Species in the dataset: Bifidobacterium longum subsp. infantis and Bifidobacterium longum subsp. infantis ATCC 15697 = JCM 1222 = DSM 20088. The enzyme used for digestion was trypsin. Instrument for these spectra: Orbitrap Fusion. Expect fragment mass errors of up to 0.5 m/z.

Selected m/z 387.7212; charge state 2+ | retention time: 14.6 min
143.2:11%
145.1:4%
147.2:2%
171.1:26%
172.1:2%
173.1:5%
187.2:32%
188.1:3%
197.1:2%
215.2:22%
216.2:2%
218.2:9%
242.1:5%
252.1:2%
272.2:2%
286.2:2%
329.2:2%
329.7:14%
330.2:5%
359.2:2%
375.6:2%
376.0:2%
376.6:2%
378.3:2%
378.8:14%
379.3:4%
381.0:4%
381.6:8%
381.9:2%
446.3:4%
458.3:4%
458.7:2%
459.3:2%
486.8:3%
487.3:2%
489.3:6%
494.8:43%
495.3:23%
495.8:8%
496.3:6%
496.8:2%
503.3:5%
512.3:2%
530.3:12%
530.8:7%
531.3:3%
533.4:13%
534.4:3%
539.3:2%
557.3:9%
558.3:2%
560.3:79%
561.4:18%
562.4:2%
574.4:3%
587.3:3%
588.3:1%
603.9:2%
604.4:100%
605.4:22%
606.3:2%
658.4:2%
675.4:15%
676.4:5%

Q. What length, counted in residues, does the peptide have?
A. Residues: 8.

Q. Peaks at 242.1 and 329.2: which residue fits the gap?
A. Gap of 87.1 observed, consistent with residue mass 87.0 for serine (S).

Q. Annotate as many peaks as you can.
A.
- 147.2: y1 +K
- 218.2: y2 +A
- 446.3: y4 +ID
- 533.4: y5 +S
- 604.4: y6 +A
- 675.4: y7 +A
- 171.1: b2 +VA
- 242.1: b3 +A
- 329.2: b4 +S
- 557.3: b6 +ID
- 587.3: y6-NH3
- 143.2: a2
- 378.8: p-H2O^2+
- 534.4: y5 iso1
- 558.3: b6 iso1
- 588.3: y6-NH3 iso1
- 605.4: y6 iso1
- 676.4: y7 iso1

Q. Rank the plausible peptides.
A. {"VAASIDAK": "99%"}

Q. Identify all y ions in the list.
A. y1, y2, y4, y5, y6 and y7.

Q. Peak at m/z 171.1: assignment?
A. The peak at m/z 171.1 is assigned to b2, which represents the first 2 residues (VA), charge 1+.

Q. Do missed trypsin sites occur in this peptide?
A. Zero missed sites.

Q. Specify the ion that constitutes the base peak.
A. The peak at m/z 604.4 comes from y6, that is, the last 6 residues (ASIDAK), charge 1+.